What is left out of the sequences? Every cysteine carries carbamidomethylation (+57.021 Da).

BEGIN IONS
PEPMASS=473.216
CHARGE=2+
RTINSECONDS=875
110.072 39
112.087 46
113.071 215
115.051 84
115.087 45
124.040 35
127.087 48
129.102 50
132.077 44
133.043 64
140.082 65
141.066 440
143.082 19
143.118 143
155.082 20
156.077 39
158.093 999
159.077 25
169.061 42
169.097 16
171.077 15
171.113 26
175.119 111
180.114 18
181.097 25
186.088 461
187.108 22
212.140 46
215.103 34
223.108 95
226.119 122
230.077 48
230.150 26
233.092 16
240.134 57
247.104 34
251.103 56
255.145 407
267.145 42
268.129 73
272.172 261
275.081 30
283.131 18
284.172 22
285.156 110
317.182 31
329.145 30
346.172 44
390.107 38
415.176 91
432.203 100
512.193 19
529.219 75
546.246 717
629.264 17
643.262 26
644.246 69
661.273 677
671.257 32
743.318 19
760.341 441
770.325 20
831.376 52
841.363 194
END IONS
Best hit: NAVDNCPR 99%
Chemical formula: C36H60N14O14S | Backbone bonds with an ion: 7 of 7 | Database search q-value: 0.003 | Protein: Cartilage oligomeric matrix protein (COMP, F6U3D3) | Location: 386-393 | Neutral mass: 944.417 Da
Fragment annotation: 175.119 y1, 272.172 y2, 432.203 y3, 546.246 y4, 661.273 y5, 760.341 y6, 831.376 y7, 186.088 b2, 285.156 b3, 255.145 y2-NH3, 415.176 y3-NH3, 529.219 y4-NH3, 643.262 y5-H2O, 644.246 y5-NH3, 743.318 y6-NH3, 169.061 b2-NH3, 267.145 b3-H2O, 268.129 b3-NH3, 158.093 a2, 143.118 internal AV-CO, 171.113 internal AV, 187.108 internal VD-CO, 215.103 internal VD, 230.077 internal DN, 275.081 internal NC, 329.145 internal VDN, 390.107 internal DNC, 112.087 imm(R-NH3), 133.043 imm(C(cam))

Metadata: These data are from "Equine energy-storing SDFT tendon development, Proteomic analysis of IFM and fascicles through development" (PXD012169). Material from Equus caballus was analysed. Experimental condition: material: superficial digital flexor tendon fascicles; time: 1-2 years. Enzymatic digestion was performed using trypsin. MS instrument: Q Exactive.